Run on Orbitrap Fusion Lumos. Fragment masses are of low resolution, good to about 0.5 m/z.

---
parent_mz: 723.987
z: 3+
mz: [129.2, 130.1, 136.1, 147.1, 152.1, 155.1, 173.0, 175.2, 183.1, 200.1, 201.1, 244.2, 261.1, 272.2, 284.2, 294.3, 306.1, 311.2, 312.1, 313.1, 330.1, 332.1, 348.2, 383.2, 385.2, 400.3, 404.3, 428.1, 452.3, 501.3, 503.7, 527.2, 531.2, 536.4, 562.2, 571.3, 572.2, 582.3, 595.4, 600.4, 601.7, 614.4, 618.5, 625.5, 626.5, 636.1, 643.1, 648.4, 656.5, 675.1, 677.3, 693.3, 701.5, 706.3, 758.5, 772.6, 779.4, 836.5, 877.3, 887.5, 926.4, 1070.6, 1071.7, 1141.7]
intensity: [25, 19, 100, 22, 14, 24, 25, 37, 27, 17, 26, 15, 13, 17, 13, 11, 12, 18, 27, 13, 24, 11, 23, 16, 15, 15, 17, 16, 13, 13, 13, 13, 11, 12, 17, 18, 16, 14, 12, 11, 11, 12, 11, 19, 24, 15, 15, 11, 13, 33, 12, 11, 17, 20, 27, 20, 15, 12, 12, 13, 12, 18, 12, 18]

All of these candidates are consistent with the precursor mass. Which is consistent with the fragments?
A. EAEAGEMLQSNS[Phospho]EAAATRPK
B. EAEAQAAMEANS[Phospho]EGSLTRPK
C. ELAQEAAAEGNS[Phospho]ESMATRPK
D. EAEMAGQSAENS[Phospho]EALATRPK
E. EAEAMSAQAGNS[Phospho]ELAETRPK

Choice B (EAEAQAAMEANS[Phospho]EGSLTRPK).

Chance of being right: 0.98
Peaks accounted for: y19-H2O(3+) = 675.1, b2-H2O = 183.1, y7 = 758.5, b3-H2O = 312.1, b2 = 201.1, y1-H2O = 129.2, a2 = 173.0, b3 = 330.1, y1 = 147.1, y15-H3PO4(2+) = 772.6, y11-H3PO4(2+) = 571.3, y6 = 701.5, y3-NH3 or b4-H2O = 383.2, y2 = 244.2, y3 = 400.3, b6-H2O = 582.3, y8 = 887.5, y4 = 501.3, y5 = 614.4